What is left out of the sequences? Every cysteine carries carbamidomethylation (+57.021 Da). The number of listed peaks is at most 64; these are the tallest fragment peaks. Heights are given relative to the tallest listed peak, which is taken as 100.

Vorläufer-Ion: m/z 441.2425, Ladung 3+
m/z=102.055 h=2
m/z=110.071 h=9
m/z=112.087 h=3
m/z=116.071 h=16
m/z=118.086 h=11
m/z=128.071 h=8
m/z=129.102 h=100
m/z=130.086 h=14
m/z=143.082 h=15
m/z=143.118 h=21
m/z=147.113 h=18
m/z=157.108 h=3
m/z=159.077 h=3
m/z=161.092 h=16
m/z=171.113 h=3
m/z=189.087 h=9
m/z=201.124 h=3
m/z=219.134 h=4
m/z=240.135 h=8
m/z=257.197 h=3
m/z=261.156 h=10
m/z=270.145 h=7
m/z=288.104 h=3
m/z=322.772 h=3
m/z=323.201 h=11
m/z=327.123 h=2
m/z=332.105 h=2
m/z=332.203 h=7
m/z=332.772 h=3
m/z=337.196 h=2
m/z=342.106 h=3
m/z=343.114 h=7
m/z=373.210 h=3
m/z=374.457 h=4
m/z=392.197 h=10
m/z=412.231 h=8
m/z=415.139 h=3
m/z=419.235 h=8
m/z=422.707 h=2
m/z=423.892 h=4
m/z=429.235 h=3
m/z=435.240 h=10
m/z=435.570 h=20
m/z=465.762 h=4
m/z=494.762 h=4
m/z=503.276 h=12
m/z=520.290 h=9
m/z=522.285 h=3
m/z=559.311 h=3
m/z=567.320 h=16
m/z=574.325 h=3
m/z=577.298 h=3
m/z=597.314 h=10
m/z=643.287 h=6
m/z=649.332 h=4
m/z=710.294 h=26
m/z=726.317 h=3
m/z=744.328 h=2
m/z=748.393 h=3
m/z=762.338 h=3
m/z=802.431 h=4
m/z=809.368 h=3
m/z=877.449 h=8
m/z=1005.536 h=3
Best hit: STKKEVEKMNK, 0.99
Theoretical neutral mass: 1320.7071 Da
Share of listed intensity explained: 55%
Organism: Homo sapiens
Residues the ladder does not order: none
Assigned peaks: immonium E (102.06); y1-H2O (129.10); y1-NH3 (130.09); y1 (147.11); a2 (161.09); b2 (189.09); y2 (261.16); b6++ (337.20); y3 (392.20); y10+++ (412.23); precursor-H2O+++ (435.24); precursor-NH3+++ (435.57); b8++ (465.76); y8-NH3++ (494.76); y8++ (503.28); y4 (520.29); b9-H2O++ (522.29); y9++ (567.32); b5 (574.33); y5 (649.33); y6 (748.39); b7 (802.43); y7 (877.45); y8 (1005.54)

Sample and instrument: This one is from Homo sapiens. Sample conditions: strain: SUP-B15; material: cells; extract: HLA class I bound peptides (immunoprecipitation); method: Q Exactive. Peptide fragmentation: HCD.